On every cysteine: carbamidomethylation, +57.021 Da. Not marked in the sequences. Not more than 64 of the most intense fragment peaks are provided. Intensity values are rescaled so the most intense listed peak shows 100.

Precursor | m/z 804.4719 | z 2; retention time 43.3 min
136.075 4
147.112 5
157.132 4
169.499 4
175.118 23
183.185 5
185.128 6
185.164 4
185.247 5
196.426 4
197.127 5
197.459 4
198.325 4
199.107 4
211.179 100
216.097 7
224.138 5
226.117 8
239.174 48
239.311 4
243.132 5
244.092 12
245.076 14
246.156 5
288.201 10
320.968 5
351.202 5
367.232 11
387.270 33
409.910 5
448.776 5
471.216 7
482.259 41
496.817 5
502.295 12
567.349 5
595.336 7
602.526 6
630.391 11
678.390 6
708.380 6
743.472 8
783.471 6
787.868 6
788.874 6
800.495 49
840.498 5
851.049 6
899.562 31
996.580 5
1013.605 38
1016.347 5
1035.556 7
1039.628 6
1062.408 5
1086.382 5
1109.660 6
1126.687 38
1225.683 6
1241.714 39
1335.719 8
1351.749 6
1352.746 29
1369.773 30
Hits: {"[Delta:H(2)C(2)]-VLQDLNVGIKDVIR": "fairly high"}
Modifications: an acetaldehyde adduct on the N-terminus
Calculated mass: 1606.9406 Da
Precursor mass error: -7.1 ppm
Matched intensity: 75%
Cleavages seen: 12 of 13
Taxon: Flavobacterium johnsoniae
Marked peaks: 175.118 [y1] | 288.201 [y2] | 387.270 [y3] | 502.295 [y4] | 630.391 [y5] | 743.472 [y6] | 800.495 [y7] | 899.562 [y8] | 1013.605 [y9] | 1126.687 [y10] | 1241.714 [y11] | 1369.773 [y12] | 239.174 [b2] | 367.232 [b3] | 482.259 [b4] | 595.336 [b5] | 783.471 [y7-NH3] | 996.580 [y9-NH3] | 1109.660 [y10-NH3] | 1351.749 [y12-H2O] | 1352.746 [y12-NH3] | 211.179 [a2] | 567.349 [a5] | 216.097 [int. QD-CO] | 244.092 [int. QD] | 471.216 [int. QDLN]

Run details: The sample was taken from Flavobacterium johnsoniae UW101. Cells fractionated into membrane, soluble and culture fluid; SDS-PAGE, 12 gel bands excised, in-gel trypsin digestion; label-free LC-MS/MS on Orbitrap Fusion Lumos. Recorded for this sample: strain: UW101; material: soluble fraction; extract: SDS-PAGE gel bands, trypsin digest. Peptides were produced with trypsin as the protease. Spectra from Orbitrap Fusion Lumos.